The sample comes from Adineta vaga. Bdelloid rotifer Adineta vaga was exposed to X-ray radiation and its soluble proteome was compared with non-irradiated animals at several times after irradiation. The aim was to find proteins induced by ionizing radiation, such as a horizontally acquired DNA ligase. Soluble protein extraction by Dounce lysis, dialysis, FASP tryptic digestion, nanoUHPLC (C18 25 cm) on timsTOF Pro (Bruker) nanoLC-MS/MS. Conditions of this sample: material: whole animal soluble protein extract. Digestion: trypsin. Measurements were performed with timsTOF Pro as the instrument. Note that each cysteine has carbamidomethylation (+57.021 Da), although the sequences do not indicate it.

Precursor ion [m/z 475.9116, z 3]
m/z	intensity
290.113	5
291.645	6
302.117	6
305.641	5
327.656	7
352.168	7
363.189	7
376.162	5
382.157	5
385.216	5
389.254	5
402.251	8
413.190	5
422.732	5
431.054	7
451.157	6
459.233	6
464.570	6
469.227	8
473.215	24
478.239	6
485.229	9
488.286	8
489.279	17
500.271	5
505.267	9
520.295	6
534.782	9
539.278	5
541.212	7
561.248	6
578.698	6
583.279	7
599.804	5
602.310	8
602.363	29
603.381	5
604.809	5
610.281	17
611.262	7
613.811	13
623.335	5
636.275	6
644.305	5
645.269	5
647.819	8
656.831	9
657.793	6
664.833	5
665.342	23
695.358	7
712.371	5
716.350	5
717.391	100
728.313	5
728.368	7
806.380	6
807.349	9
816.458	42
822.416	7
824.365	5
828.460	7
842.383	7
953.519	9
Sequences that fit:
1) PNFNHVDLSNLR (confidence 0.99)
PTMs: none
Monoisotopic mass: 1424.7161 Da
Precursor mass error: -2.2 ppm
Intensity explained: 47%
Cleavages seen: 7 of 11
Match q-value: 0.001
Neutral mass: 1424.713 Da
Peptide ends: one end was not made by the enzyme
Residues whose order the peaks leave open: N2-N4, N10-R12
Assignments:
290.113	5	?
291.645	6	?
302.117	6	?
305.641	5	b5++
327.656	7	?
352.168	7	?
363.189	7	?
376.162	5	int(NFN)
382.157	5	?
385.216	5	y3-NH3
389.254	5	?
402.251	8	y3
413.190	5	?
422.732	5	?
431.054	7	?
451.157	6	?
459.233	6	?
464.570	6	?
469.227	8	b8++
473.215	24	b4
478.239	6	?
485.229	9	?
488.286	8	?
489.279	17	y4
500.271	5	?
505.267	9	?
520.295	6	?
534.782	9	?
539.278	5	?
541.212	7	?
561.248	6	?
578.698	6	?
583.279	7	?
599.804	5	?
602.310	8	?
602.363	29	y5
603.381	5	?
604.809	5	?
610.281	17	b5
611.262	7	?
613.811	13	?
623.335	5	?
636.275	6	?
644.305	5	?
645.269	5	?
647.819	8	?
656.831	9	?
657.793	6	?
664.833	5	y11++
665.342	23	?
695.358	7	?
712.371	5	?
716.350	5	?
717.391	100	y6
728.313	5	?
728.368	7	?
806.380	6	?
807.349	9	b7-NH3
816.458	42	y7
822.416	7	?
824.365	5	b7
828.460	7	?
842.383	7	?
953.519	9	y8